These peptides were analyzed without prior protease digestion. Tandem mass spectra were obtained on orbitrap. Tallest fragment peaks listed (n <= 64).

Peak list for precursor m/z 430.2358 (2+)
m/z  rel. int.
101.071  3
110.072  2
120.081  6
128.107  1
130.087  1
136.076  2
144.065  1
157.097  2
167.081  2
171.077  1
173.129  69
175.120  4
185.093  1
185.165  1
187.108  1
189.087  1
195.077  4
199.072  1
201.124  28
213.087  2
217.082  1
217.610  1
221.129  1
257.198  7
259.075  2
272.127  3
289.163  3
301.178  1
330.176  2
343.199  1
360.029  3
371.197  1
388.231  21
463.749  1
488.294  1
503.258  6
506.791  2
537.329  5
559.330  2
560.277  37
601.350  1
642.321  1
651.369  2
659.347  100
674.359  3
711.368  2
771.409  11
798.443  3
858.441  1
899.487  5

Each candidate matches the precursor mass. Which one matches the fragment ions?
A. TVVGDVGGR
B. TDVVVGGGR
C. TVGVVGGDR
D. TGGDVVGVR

The answer is TVVGDVGGR, option A. How many b and y ions does each candidate match? 8 for A, 3 for B, 5 for C and 1 for D.

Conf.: 99%
Assignments: 175.120 y1, 289.163 y3, 388.231 y4, 503.258 y5, 560.277 y6, 659.347 y7, 330.176 y7^2, 201.124 b2, 272.127 y6-NH3^2, 642.321 y7-NH3, 173.129 a2, 157.097 int(VG)